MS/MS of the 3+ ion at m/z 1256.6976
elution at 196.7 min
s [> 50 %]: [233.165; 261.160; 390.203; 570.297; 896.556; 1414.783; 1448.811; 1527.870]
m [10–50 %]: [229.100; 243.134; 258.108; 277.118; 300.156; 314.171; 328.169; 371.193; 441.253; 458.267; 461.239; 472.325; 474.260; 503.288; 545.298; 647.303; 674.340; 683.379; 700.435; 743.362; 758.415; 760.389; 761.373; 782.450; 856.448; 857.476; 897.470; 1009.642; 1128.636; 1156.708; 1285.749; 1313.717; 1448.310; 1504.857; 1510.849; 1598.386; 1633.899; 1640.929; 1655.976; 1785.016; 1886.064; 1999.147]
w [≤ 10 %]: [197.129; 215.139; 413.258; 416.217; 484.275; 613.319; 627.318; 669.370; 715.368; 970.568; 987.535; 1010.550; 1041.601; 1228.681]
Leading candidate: IFELAGELPMVIEIVDITEKIEEFLPVVEALLR
Conf.: near certain
Other candidates: none found
Mods: none
Monoisotopic mass: 3767.0722 Da
Species: Chlorobaculum tepidum
Measured neutral mass: 3767.071 Da
Order not fixed by the main ion series: I1-F2, A5-E7, P9-I12, E13-D16, P26-V27, V28-E29, A30-R33
Fragment annotation: {"472.325": "y4", "700.435": "y6", "896.556": "y8", "1009.642": "y9", "1156.708": "y10", "1285.749": "y11", "1414.783": "y12", "1527.870": "y13", "1655.976": "y14", "1785.016": "y15", "1886.064": "y16", "1999.147": "y17", "1448.310": "y25++", "1504.857": "y26++", "261.160": "b2", "390.203": "b3", "503.288": "b4", "760.389": "b7", "1313.717": "b12", "1510.849": "y13-NH3", "233.165": "a2", "197.129": "PV internal", "215.139": "IT internal", "229.100": "PM internal", "243.134": "EL internal", "258.108": "AGE internal", "277.118": "FE internal", "300.156": "GEL internal", "314.171": "ELA internal", "328.169": "PMV internal", "371.193": "ELAG internal", "441.253": "LPMV internal", "461.239": "FELA internal", "570.297": "PMVIE internal", "683.379": "PMVIEI internal", "1448.811": "y25++ 13C"}

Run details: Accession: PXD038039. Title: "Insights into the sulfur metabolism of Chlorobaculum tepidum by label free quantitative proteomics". Organism: Chlorobaculum tepidum TLS. Sample conditions: material: whole cell lysate; time: 40 hours post incubation. Digestion of the proteins employed trypsin. Fragmentation type: HCD.